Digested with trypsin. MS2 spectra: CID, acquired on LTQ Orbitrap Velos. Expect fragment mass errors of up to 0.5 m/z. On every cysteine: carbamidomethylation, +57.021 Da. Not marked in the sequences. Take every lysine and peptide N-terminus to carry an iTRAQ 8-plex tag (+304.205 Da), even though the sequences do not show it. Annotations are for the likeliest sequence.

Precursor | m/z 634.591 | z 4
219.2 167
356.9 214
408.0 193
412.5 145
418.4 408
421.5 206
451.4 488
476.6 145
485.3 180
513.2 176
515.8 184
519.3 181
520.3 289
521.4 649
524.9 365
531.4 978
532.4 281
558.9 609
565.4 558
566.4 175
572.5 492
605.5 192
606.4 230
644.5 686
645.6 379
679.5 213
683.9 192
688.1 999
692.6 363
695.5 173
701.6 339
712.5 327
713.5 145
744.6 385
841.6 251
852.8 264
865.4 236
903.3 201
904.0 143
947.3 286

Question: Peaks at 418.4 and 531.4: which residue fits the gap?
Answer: A gap of 113.0 fits leucine or isoleucine (L/I), residue mass 113.1.

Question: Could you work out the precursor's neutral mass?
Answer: 2534.335 Da, from (m/z − 1.00728) × 4.

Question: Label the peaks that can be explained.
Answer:
451.4	y1 +K
565.4	y2 +N
712.5	y3 +M[Oxidation]
356.9	y3^2
841.6	y4 +E
421.5	y4^2
485.3	y5^2 +Q
558.9	y6^2 +F
688.1	y8^2 +EE
744.6	y9^2 +L
852.8	y11^2 +DT
903.3	y12^2 +T
418.4	b1 +L
531.4	b2 +I
644.5	b3 +L
695.5	y3-17
572.5	b8-18^2
701.6	b10-18^2
532.4	b2 isotope
566.4	y2 isotope
645.6	b3 isotope
713.5	y3 isotope

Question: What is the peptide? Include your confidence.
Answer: LILSTDTLEEFQEM[Oxidation]NK (high)

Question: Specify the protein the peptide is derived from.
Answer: Ubiquinol-cytochrome-c reductase complex assembly factor 2 (Uqcc2, B5DFN3, Rattus norvegicus), residues 90 to 105.